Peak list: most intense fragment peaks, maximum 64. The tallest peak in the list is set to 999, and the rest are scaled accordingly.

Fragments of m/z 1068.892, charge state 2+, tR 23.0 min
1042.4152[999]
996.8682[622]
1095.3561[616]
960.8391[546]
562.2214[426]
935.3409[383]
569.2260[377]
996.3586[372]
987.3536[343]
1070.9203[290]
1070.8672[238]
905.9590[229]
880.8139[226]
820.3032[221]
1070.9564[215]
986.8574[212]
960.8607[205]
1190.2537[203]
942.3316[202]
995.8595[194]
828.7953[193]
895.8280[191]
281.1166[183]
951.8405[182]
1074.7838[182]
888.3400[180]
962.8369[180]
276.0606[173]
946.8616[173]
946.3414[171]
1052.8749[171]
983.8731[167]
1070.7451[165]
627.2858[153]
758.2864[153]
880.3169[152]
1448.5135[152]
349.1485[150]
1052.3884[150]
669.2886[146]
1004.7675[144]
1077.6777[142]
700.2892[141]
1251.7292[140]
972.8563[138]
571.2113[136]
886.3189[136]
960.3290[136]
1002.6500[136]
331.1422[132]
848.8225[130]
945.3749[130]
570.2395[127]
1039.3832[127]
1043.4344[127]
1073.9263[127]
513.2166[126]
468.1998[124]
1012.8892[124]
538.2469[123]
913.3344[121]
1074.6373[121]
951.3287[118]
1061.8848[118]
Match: GKDTC[+57.0215]EEDC[+57.0215]PGSTMGYMAQ
Confidence in the match: 90%
Calculated monoisotopic mass: 2135.7904 Da
Intensity explained: 43%
Observed mass: 2135.769 Da
Stretches of unproven order: G1-C5, S12-M14, G15-Y16
Assigned peaks: y3 349.1485, b5 562.2214, y5 569.2260, b7 820.3032, b16-NH3(2+) 886.3189, y8 888.3400, b8 935.3409, y9 945.3749, b17-H2O(2+) 951.3287, b17-NH3(2+) 951.8405, b17(2+) 960.3290, b18-H2O(2+) 986.8574, b18-NH3(2+) 987.3536, b18(2+) 995.8595, b18(2+)+i 996.3586, b18(2+)+2i 996.8682, y10 1042.4152, b9 1095.3561

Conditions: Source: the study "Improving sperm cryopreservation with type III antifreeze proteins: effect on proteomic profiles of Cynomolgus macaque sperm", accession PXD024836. The study asks how antifreeze protein III (AFP III) protects cynomolgus macaque sperm during cryopreservation. Sperm proteomes of three groups were compared: fresh sperm, sperm frozen-thawed without AFP III, and sperm frozen-thawed with 0.1 µg/ml AFP III. The sample: organism: Macaca fascicularis; material: sperm. Digested with trypsin. The measurements were made on timsTOF Pro.